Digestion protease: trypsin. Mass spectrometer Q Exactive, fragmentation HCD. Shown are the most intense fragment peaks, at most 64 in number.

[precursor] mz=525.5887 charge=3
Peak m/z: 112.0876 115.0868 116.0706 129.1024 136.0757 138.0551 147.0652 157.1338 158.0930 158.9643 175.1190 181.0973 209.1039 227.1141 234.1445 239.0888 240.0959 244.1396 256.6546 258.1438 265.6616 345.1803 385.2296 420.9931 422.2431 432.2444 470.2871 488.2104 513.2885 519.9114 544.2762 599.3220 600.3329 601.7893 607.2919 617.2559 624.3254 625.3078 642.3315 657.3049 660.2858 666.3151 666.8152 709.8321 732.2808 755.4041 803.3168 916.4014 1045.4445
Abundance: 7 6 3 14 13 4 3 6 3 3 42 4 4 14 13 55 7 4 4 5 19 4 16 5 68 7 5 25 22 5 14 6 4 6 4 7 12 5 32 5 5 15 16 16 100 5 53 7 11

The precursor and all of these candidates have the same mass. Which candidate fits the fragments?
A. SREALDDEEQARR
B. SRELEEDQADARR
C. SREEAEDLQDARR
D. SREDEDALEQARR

SREDEDALEQARR, option D.

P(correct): 0.99
Labelled peaks: 112.0876 is Imm-R-NH3, 158.0930 is y1-NH3+, 175.1190 is y1+, 227.1141 is b2-NH3+, 244.1396 is b2+, 265.6616 is y4++, 385.2296 is y3-NH3+, 422.2431 is y7++, 488.2104 is b4+, 513.2885 is y4-NH3+, 519.9114 is parent-NH3+++, 544.2762 is y9++, 601.7893 is y10++, 617.2559 is b5+, 642.3315 is y5-NH3+, 657.3049 is y11-H2O++, 666.3151 is y11++, 666.8152 is y11++ isotope, 732.2808 is b6+, 803.3168 is b7+, 916.4014 is b8+, 1045.4445 is b9+